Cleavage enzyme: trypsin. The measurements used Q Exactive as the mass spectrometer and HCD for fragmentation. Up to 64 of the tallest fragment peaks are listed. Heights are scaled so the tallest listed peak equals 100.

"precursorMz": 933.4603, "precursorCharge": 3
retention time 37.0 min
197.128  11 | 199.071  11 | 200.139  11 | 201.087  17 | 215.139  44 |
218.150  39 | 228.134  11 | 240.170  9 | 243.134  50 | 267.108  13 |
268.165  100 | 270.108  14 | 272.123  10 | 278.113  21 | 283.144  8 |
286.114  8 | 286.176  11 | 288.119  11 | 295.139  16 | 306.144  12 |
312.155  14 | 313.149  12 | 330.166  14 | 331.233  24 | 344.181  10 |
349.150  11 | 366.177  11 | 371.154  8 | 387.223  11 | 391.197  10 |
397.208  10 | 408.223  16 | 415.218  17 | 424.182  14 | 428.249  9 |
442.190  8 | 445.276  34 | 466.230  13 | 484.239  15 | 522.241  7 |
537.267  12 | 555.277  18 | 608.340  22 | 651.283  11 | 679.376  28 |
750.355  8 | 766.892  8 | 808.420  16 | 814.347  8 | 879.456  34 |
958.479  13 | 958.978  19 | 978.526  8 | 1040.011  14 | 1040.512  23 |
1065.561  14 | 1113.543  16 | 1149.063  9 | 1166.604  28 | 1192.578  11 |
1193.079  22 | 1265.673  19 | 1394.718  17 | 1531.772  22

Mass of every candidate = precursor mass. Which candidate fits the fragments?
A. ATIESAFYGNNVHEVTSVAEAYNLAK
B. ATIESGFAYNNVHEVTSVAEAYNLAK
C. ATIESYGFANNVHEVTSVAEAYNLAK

ATIESAFYGNNVHEVTSVAEAYNLAK, choice A. Matched b and y ions by option: 20 for A, 17 for B and 17 for C.

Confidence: secure
Marked peaks: y2+ (218.150) | y3+ (331.233) | y4+ (445.276) | y5+ (608.340) | y6+ (679.376) | y7+ (808.420) | y8+ (879.456) | y9+ (978.526) | y10+ (1065.561) | y11+ (1166.604) | y12+ (1265.673) | y13+ (1394.718) | y14+ (1531.772) | y18++ (958.479) | y19++ (1040.011) | y20++ (1113.543) | y21++ (1149.063) | y22++ (1192.578) | b3+ (286.176) | b4+ (415.218) | y2-H2O+ (200.139) | y4-NH3+ (428.249) | b3-H2O+ (268.165) | b4-H2O+ (397.208) | b5-H2O+ (484.239) | b6-H2O+ (555.277) | a4+ (387.223) | internal-TI-H2O (197.128) | internal-AE (201.087) | internal-TI (215.139) | internal-NL (228.134) | internal-IE (243.134) | internal-HE (267.108) | internal-ESA-H2O (270.108) | internal-AEA (272.123) | internal-YN (278.113) | internal-GNN (286.114) | internal-ESA (288.119) | internal-SAF (306.144) | internal-IES-H2O (312.155) | internal-IES (330.166) | internal-TIE (344.181) | internal-AYN (349.150) | internal-VHE (366.177) | internal-YNL (391.197) | y18++ M+1 (958.978) | y19++ M+1 (1040.512) | y22++ M+1 (1193.079)